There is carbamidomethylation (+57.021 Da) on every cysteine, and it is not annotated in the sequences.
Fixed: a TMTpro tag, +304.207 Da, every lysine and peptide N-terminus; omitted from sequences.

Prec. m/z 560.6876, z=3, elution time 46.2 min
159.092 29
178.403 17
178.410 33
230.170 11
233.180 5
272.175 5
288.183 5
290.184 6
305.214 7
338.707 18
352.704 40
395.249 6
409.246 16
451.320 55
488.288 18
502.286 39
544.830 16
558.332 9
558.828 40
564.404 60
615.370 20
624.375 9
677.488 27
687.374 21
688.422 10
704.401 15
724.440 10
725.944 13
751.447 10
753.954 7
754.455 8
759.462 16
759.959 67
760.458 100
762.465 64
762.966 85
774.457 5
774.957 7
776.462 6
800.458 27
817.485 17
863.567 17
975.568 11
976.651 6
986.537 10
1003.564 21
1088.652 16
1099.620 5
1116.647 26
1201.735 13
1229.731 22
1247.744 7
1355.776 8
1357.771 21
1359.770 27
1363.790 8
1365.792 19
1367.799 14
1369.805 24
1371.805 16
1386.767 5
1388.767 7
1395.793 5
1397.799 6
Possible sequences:
1) RNEIWLLK	99%
Theoretical neutral mass: 1679.0380 Da
Error: +1.8 ppm
Bonds covered: 6 of 7
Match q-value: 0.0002
Precursor neutral mass: 1679.041 Da
Order taken from the database: R1-N2
Fragment assignments:
451.320: y1
564.404: y2
677.488: y3
863.567: y4
976.651: y5
288.183: b2++
704.401: b3
352.704: b3++
817.485: b4
409.246: b4++
1003.564: b5
502.286: b5++
1116.647: b6
558.828: b6++
1229.731: b7
615.370: b7++
1201.735: y7-H2O
558.332: b2-NH3
687.374: b3-NH3
800.458: b4-NH3
986.537: b5-NH3
1099.620: b6-NH3
975.568: a5
1088.652: a6
159.092: Imm-W
305.214: cleaved tag

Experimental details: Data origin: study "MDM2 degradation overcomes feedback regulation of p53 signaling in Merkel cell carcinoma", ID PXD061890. Species of origin: Homo sapiens. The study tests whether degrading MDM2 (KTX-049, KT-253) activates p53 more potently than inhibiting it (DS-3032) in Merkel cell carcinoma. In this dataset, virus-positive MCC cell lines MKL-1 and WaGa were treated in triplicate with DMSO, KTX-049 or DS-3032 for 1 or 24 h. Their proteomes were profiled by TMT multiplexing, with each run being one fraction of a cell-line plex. Proteolytic enzyme: trypsin. For these measurements the instrument was Orbitrap Fusion Lumos and fragmentation was done by HCD.